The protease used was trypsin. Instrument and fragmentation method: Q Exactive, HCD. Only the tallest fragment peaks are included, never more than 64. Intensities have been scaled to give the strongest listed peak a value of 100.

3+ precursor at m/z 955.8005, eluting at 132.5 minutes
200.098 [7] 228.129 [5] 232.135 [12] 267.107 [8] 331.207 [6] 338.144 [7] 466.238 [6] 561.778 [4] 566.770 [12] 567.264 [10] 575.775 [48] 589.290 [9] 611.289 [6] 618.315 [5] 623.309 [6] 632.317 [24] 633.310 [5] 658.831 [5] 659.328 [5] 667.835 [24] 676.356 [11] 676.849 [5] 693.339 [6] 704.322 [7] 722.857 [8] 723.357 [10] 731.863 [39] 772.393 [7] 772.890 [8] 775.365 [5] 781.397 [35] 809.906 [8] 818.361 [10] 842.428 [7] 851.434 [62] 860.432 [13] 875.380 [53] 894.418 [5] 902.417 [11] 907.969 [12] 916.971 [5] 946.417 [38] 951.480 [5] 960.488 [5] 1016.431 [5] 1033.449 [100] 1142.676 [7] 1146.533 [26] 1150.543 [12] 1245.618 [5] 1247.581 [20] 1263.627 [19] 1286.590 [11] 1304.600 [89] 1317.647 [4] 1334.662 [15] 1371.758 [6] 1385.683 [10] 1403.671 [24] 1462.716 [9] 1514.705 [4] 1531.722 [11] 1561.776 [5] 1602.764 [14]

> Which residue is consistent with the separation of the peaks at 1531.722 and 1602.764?
Taking the difference yields 71.042, in agreement with alanine (A), residue mass 71.037.

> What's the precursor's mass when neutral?
A neutral mass of 2864.380 Da follows from (m/z − 1.00728) × 3.

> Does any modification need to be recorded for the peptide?
Modifications to report: none.

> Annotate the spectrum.
331.207 y3 +VGR, 589.290 y5 +EE, 704.322 y6 +D, 818.361 y7 +N, 875.380 y8 +G, 946.417 y9 +A, 1033.449 y10 +S, 1146.533 y11 +I, 1247.581 y12 +T, 1304.600 y13 +G, 1403.671 y14 +V, 1531.722 y15 +Q, 1602.764 y16 +A, 267.107 b2 +EH, 338.144 b3 +A, 466.238 b4 +K, 1150.543 b11, 575.775 b11++, 1263.627 b12 +I, 632.317 b12++, 1334.662 b13 +A, 667.835 b13++, 1462.716 b14 +Q, 731.863 b14++, 1561.776 b15 +V, 781.397 b15++, 809.906 b16++ +G, 860.432 b17++ +T, 916.971 b18++ +I, 960.488 b19++ +S, 1016.431 y10-NH3, 1286.590 y13-H2O, 693.339 y14-H2O++, 1514.705 y15-NH3, 566.770 b11-H2O++, 567.264 b11-NH3++, 1245.618 b12-H2O, 623.309 b12-H2O++, 658.831 b13-H2O++, 659.328 b13-NH3++, 722.857 b14-H2O++, 723.357 b14-NH3++, 772.393 b15-H2O++, 772.890 b15-NH3++, 851.434 b17-H2O++, 907.969 b18-H2O++, 951.480 b19-H2O++

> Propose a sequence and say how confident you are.
EHAKPISDSNAIAQVGTISAGNDEEVGR
Match probability: 98%

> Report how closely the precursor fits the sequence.
By calculation the m/z is 955.8040, which means an error of -3.6 ppm.